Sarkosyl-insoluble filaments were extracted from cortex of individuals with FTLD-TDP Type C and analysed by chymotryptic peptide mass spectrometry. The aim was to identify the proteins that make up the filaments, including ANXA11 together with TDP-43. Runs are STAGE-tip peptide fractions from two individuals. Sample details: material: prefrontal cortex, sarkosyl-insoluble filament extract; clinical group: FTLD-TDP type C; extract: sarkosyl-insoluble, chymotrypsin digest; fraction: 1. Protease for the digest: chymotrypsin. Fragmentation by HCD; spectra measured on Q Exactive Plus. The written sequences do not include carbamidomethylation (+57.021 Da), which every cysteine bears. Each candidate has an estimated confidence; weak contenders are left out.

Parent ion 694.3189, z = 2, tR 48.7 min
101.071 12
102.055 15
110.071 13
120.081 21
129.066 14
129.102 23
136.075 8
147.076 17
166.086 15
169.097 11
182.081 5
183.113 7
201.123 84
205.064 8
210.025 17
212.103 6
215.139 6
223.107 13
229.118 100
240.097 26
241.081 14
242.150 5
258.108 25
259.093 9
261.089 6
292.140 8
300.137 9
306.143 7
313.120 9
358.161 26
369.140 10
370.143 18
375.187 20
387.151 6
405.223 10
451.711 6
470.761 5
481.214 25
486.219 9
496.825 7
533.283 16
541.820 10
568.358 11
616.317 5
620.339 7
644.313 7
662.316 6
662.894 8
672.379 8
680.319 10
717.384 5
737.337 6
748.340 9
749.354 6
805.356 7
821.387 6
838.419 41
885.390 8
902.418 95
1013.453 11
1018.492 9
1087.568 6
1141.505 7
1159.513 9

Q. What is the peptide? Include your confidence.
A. VEEQPGHLQM(ox)GF
ID confidence: firm, 99%
Runners-up: -

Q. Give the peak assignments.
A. b2 229.118 | y8 902.418 | a2 201.123 | y8-CH4SO 838.419 | b3 358.161 | internal-EQ-H2O 240.097 | internal-EQ 258.108 | imm(F) 120.081 | y3 370.143 | internal-PGHLQ 533.283 | imm(E) 102.055 | y1 166.086 | internal-EE-H2O 241.081 | imm(H) 110.071 | y2 223.107 | imm(Q) 101.071 | y9-NH3 1013.453 | internal-PGHLQM(ox) 680.319 | internal-PGHL 405.223 | internal-EEQ-H2O 369.140 | b9 1018.492 | internal-EE 259.093 | y6 748.340 | b4 486.219 | y10 1159.513 | internal-M(ox)G 205.064 | internal-PGH 292.140 | y8-NH3 885.390 | y10-H2O 1141.505 | y3-CH4SO 306.143 | precursor-CH4SO(2+) 662.316 | internal-EEQ 387.151 | y8(2+) 451.711 | internal-LQ 242.150

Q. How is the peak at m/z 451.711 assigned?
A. Ion y8(2+) is the peak at m/z 451.711: the last 8 residues (PGHLQMGF), charge 2+.

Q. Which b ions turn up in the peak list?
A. b2, b3, b4 and b9.

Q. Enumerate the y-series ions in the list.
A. y1, y2, y3, y6, y8 and y10.

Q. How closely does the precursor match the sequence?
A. Theory gives m/z 694.3192; the error is then -0.4 ppm.